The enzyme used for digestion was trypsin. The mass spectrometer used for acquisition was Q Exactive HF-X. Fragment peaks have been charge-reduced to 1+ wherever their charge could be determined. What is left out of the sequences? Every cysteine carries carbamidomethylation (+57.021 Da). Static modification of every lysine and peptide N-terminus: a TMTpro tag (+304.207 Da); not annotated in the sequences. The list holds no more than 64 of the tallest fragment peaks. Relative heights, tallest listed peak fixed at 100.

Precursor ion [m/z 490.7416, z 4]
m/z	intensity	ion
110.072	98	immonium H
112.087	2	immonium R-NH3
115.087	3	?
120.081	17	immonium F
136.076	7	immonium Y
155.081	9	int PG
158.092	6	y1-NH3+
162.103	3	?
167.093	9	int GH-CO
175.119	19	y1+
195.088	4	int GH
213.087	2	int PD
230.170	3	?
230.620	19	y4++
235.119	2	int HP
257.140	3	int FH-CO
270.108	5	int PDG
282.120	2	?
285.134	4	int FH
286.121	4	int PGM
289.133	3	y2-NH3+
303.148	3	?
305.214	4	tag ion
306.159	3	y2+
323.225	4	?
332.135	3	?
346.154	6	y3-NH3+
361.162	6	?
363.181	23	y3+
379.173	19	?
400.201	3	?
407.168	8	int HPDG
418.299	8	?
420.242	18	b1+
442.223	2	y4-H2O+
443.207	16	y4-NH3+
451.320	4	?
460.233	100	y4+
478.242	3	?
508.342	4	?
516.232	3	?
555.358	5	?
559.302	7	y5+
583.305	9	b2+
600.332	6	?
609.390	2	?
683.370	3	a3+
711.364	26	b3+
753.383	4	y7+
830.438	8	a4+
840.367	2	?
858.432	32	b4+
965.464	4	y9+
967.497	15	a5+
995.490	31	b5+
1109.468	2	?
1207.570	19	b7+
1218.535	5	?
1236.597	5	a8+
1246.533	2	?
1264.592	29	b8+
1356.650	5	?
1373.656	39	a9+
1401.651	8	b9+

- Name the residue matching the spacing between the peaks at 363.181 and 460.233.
  Peak-to-peak difference 97.052; matches proline (P), residue mass 97.053.

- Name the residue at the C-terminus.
  R (arginine).

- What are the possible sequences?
  DYQFHPDGHVPGMR
Posterior probability: 99%
Alternative assignments: none found